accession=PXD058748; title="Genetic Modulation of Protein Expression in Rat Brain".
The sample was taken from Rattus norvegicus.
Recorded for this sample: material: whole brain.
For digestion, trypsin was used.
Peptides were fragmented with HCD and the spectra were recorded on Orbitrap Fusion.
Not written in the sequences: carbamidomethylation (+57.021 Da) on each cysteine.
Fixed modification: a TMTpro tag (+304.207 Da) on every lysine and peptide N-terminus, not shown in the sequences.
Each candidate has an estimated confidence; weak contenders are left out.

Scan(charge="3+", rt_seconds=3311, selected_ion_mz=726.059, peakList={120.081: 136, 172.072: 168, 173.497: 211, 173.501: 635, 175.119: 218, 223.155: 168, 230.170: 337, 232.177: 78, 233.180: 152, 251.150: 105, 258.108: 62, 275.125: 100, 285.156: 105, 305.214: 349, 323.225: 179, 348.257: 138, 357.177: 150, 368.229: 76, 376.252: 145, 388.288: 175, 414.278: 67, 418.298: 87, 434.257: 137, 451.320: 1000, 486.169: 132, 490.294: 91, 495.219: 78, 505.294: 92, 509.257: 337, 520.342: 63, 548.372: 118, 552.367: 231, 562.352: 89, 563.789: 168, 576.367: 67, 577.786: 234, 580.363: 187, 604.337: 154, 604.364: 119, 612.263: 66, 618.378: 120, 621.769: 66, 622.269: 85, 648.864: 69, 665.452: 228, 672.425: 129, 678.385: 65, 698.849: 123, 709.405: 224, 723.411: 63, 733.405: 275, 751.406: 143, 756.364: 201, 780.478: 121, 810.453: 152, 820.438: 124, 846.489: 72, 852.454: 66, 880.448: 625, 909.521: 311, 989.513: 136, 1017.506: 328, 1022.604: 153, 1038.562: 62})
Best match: ANNFEHHIEDLTK [99%]
Modified residues: only the fixed ones
Calculated monoisotopic mass: 2175.1570 Da
Share of listed intensity explained: 52%
Bonds covered: 12 of 12
From protein: GRIP and coiled-coil domain-containing protein 2 (Gcc2, D3ZZL9)
Organism: Rattus norvegicus
Neutral mass: 2175.155 Da
Identified fragments: 120.08 -> immonium F; 223.16 -> int(HI-CO); 251.15 -> int(HI); 275.13 -> int(HH); 305.21 -> whole tag; 348.26 -> a1; 376.25 -> b1; 451.32 -> y1; 490.29 -> b2; 495.22 -> int(HIED); 509.26 -> b6^2; 552.37 -> y2; 577.79 -> b7^2; 604.34 -> b3; 648.86 -> y8^2; 665.45 -> y3; 698.85 -> b9^2; 723.41 -> a4; 751.41 -> b4; 756.36 -> b10^2; 780.48 -> y4; 852.45 -> a5; 880.45 -> b5; 909.52 -> y5; 989.51 -> a6; 1017.51 -> b6; 1022.60 -> y6